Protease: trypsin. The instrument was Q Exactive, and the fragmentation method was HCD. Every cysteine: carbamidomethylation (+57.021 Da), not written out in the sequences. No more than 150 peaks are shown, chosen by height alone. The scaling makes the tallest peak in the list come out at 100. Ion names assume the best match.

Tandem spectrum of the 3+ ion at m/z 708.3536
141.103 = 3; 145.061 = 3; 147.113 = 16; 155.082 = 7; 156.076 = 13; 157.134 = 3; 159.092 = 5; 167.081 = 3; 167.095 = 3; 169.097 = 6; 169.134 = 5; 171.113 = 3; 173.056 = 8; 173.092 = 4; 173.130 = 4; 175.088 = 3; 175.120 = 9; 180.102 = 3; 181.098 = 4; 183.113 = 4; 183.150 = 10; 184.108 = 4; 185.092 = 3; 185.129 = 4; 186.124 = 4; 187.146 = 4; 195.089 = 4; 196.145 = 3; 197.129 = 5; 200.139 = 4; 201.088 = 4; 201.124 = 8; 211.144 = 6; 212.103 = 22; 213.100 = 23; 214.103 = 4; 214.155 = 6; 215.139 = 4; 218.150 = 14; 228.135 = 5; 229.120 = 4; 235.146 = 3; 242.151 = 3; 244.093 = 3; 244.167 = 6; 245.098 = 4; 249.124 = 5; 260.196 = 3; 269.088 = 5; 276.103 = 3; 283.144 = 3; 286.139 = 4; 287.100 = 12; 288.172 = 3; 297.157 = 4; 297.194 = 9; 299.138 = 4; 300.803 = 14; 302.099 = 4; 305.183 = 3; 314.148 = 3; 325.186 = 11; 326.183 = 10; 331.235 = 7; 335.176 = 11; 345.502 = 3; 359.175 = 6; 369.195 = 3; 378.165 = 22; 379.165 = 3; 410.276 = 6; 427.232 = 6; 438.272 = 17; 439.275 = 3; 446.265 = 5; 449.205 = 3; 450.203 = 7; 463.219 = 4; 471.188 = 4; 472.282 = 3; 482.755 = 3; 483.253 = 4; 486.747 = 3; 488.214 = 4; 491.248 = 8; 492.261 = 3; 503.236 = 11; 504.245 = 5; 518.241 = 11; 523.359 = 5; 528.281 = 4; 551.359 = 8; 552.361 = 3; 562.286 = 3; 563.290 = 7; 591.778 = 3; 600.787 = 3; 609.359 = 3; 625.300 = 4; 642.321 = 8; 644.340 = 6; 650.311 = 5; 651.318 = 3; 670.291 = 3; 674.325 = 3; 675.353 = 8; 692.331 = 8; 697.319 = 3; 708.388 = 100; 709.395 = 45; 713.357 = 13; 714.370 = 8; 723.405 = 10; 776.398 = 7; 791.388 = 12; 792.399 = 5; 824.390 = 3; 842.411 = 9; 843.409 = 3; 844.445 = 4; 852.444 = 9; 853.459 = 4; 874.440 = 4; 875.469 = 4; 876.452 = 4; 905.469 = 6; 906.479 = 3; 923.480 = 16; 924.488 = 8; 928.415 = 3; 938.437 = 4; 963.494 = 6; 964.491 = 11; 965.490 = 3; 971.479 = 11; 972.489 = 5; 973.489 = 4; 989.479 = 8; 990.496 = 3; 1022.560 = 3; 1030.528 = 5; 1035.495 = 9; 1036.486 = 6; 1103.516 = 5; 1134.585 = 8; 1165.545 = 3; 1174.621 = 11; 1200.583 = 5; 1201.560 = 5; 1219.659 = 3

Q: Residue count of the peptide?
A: Number of residues: 21.

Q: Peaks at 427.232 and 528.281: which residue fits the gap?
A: The step is 101.049; threonine (T) has residue mass 101.048 and matches it.

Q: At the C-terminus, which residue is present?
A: H (histidine).

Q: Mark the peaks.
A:
y1	156.076
y2	213.100
y3	326.183
y4	427.232
y5	528.281
y6	642.321
y7	713.357
y8	842.411
y9	989.479
y10	1103.516
y11	1200.583
y11²⁺	600.787
b2	155.082
b3	212.103
b4	325.186
b5	438.272
b6	551.359
b8	723.405
b9	852.444
b10	923.480
b12	1134.585
y2-H2O	195.089
y6-NH3	625.300
y8-H2O	824.390
y9-H2O	971.479
y11-H2O²⁺	591.778
b10-H2O	905.469
a3	184.108
a4	297.194
a5	410.276
a6	523.359
internal GGL	228.135
internal LGD	286.139
internal GDE	302.099
internal PNF	359.175
internal PNFE	488.214
y2+i	214.103
b5+i	439.275
b6+i	552.361
y8+i	843.409
b10-H2O+i	906.479
b10+i	924.488
y9-H2O+i	972.489
y9-H2O+2i	973.489

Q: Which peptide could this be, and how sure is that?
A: PGGLLLGDEAPNFEANTTIGH
How sure: 0.99

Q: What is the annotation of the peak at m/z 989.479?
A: The signal at m/z 989.479 is annotated y9: the last 9 residues (FEANTTIGH), charge 1+.

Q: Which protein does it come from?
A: Peroxiredoxin-6 (Prdx6, O35244), residues 2 to 22.

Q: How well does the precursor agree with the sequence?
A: +2.8 ppm, based on a calculated m/z of 708.3516.